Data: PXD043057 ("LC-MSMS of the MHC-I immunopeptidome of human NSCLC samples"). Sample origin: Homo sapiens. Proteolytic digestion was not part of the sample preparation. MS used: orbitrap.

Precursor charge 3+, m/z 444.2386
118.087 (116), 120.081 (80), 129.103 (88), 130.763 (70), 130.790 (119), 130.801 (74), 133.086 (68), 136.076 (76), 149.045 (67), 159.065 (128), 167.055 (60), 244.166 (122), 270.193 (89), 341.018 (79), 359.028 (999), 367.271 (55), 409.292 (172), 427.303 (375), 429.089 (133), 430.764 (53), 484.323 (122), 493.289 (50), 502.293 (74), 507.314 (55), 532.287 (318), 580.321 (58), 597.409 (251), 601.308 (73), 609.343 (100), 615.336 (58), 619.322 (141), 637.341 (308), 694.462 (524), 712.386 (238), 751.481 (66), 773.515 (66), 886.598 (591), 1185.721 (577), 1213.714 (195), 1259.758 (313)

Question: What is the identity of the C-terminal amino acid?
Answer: Lysine, symbol K.

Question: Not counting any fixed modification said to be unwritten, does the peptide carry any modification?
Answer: No, none to report.

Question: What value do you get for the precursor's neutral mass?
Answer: The m/z less the proton mass (1.00728), all multiplied by 3, is 1329.694 Da.

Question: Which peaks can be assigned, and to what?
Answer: [(120.081, "immonium F"), (129.103, "y1-H2O"), (244.166, "y2"), (270.193, "b2"), (532.287, "b4"), (601.308, "b5-H2O"), (615.336, "y5"), (619.322, "b5"), (712.386, "y6")]

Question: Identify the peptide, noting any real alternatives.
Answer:
1. RIFDSPEELPK, 99%

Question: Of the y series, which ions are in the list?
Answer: y2, y5 and y6.